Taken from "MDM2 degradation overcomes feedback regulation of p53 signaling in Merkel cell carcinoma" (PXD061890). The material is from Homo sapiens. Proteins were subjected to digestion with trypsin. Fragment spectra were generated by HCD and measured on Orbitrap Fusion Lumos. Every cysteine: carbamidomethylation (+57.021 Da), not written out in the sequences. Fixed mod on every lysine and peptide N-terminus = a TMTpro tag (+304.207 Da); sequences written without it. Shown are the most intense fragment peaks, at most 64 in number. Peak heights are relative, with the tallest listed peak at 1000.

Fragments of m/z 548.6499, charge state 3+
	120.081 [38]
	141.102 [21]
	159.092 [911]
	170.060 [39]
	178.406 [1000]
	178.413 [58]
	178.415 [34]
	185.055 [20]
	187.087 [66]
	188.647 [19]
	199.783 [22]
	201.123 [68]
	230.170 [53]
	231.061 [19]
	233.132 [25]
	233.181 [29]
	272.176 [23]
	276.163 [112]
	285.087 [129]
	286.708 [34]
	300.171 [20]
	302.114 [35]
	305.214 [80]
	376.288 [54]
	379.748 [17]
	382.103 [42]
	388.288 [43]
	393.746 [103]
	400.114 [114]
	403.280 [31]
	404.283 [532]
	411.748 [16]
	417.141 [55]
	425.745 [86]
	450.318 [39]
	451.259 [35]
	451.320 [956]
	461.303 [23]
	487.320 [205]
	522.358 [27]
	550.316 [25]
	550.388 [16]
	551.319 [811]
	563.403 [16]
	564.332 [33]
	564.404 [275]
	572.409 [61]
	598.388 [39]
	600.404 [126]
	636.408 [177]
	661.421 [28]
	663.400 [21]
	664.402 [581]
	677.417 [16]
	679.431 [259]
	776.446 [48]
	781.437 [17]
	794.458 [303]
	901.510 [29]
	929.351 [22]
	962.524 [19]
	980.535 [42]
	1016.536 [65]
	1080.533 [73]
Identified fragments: 451.320 = y1 | 564.404 = y2 | 679.431 = y3 | 794.458 = y4 | 980.535 = y5 | 404.283 = b1 | 551.319 = b2 | 664.402 = b3 | 1080.533 = b6 | 661.421 = y3-H2O | 776.446 = y4-H2O | 962.524 = y5-H2O | 487.320 = b2-CH4SO | 600.404 = b3-CH4SO | 901.510 = b5-CH4SO | 1016.536 = b6-CH4SO | 376.288 = a1 | 636.408 = a3 | 231.061 = internal DD | 272.176 = internal IW-CO | 300.171 = internal IW | 302.114 = internal WD | 417.141 = internal WDD | 159.092 = immonium W | 305.214 = cleaved tag
Sequences that fit: {"VM(ox)IWDDLK": "very strong, 99%"}
Mods: oxidation on M2 | Theoretical neutral mass: 1642.9250 Da | Share of listed intensity explained: 69% | Backbone bonds with an ion: 7 of 7 | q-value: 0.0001 | Source protein: WD repeat domain phosphoinositide-interacting protein 3 (WDR45B, Q5MNZ6) | Protein positions: 82-89 | Neutral mass: 1642.928 Da